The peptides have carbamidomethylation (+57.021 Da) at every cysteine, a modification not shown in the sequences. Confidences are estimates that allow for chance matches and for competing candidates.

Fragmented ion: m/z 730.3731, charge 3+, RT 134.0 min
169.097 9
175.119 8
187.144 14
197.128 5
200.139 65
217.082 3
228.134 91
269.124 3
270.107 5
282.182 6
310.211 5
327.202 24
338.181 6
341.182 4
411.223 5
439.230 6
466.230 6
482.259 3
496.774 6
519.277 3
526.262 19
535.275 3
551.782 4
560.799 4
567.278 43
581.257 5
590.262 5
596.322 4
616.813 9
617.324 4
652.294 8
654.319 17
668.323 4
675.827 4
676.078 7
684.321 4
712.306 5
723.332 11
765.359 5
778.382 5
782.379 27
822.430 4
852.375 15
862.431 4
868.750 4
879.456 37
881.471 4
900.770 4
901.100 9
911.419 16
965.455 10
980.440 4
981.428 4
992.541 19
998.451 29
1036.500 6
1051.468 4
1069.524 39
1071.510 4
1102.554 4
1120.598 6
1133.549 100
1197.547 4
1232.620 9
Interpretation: VPLPVNSDGLQASEQQSTYR [probable]
Modifications: none
Error: +9.8 ppm
Explained intensity: 29%
Cleavages seen: 14 of 19
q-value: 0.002
Observed mass: 2188.097 Da
Order taken from the database: V1-P2, P4-D8
Matched peaks: 175.12 [y1] | 197.13 [b2] | 310.21 [b3] | 338.18 [y2] | 439.23 [y3] | 526.26 [y4] | 654.32 [y5] | 765.36 [y6-NH3] | 782.38 [y6] | 822.43 [b8] | 862.43 [b9-NH3] | 879.46 [b9] | 911.42 [y7] | 980.44 [y8-H2O] | 981.43 [y8-NH3] | 992.54 [b10] | 998.45 [y8] | 1036.50 [y19-H2O^2] | 1051.47 [y9-H2O] | 1120.60 [b11] | 1197.55 [y10]

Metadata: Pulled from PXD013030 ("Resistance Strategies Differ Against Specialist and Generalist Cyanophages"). Sample conditions: organism: Synechococcus; treatment: uninfected. Proteolysis: trypsin. Tandem mass spectra were obtained on Q Exactive by means of HCD fragmentation.